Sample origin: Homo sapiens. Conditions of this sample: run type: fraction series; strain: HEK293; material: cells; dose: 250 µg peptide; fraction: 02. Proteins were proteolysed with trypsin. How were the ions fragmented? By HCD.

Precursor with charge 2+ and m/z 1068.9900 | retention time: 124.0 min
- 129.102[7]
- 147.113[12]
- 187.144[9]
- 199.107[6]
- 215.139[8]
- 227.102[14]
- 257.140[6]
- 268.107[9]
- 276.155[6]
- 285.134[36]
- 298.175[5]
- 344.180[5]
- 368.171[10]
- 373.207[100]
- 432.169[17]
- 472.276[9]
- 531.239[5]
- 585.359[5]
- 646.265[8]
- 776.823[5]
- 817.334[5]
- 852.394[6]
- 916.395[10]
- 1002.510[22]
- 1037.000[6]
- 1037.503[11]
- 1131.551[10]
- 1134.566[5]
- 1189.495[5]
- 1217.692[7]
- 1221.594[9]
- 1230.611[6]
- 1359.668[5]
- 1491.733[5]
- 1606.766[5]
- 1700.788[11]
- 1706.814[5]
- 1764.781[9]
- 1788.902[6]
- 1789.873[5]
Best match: FHM(ox)VDGNVSGEFTDLVPEK (confidence 99%)
Modifications: oxidation on M3 | Mass error: -8.4 ppm | Intensity explained: 77% | From protein: Activator of 90 kDa heat shock protein ATPase homolog 1 (AHSA1, O95433) | Location: 250-268 | Protein's organism: Homo sapiens | Neutral mass: 2135.965 Da
Peak identities: [(129.102, "y1-H2O"), (147.113, "y1"), (199.107, "PE-CO internal"), (227.102, "PE internal"), (257.140, "a2"), (276.155, "y2"), (285.134, "b2"), (368.171, "b3-CH4SO"), (373.207, "y3"), (432.169, "b3"), (472.276, "y4"), (531.239, "b4"), (585.359, "y5"), (646.265, "b5"), (776.823, "b14++"), (817.334, "b7"), (852.394, "b8-CH4SO"), (916.395, "b8"), (1037.000, "precursor-CH4SO++"), (1037.503, "precursor-CH4SO++ iso1"), (1134.566, "y10"), (1189.495, "b11"), (1221.594, "y11"), (1491.733, "y14"), (1606.766, "y15"), (1700.788, "b16-CH4SO"), (1764.781, "b16")]